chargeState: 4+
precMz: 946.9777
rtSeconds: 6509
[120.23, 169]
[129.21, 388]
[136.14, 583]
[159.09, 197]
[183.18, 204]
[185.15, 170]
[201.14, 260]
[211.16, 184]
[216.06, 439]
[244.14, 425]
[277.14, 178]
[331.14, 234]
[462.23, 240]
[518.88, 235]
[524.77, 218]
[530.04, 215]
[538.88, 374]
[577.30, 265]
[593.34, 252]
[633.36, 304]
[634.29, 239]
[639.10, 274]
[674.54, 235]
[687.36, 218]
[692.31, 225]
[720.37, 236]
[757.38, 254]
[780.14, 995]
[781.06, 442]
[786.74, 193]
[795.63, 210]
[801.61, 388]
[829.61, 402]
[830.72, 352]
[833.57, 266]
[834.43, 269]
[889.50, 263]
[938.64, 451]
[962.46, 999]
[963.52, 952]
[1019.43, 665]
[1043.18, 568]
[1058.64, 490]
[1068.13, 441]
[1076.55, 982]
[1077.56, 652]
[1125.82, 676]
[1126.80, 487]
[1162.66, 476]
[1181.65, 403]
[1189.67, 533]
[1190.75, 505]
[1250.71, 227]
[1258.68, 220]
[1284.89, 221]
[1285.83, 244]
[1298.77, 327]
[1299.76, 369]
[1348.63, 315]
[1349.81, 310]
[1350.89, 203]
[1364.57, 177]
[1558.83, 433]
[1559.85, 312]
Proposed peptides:
1. ENLSKDLYLISQMDSDQFVPIWTVANMEEIKK 90%
Mods: none | Chemical formula: C169H266N40O54S2 | Error: +2.0 ppm | Explained intensity: 51% | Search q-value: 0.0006 | Protein: La-related protein 4 (Larp4, Q8BWW4) | Location: 130-161 | Taxon: Mus musculus | Order not fixed by the main ion series: E1-N2, L3-D6, L7-L9, Q12-M13, S15-F18, P20-I21, T23-V24, A25-K32
Peak annotations:
y8 962.46
y10 1162.66
y11 1348.63
y13 1558.83
y13²⁺ 780.14
y14²⁺ 829.61
y18²⁺ 1068.13
y19²⁺ 1125.82
y22²⁺ 1298.77
y30³⁺ 1181.65
b2 244.14
b6 687.36
b9 1076.55
b9²⁺ 538.88
b10 1189.67
b11²⁺ 639.10
y1-H2O 129.21
b11-H2O 1258.68
a2 216.06
imm F 120.23
imm Y 136.14
imm W 159.09
b9 iso1 1077.56
b10 iso1 1190.75
y11 iso1 1349.81
y13 iso1 1559.85

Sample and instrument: The sample was sourced from Mus musculus. Sample details: strain: TX1072 female embryonic stem cell line or derived clone; material: embryonic stem cell nuclear extract; extract: anti-FLAG immunoprecipitation, on-bead digest. Digestion was done with trypsin. Spectra were acquired by HCD fragmentation; the instrument was Orbitrap Fusion. Fragment tolerance: 0.5 m/z.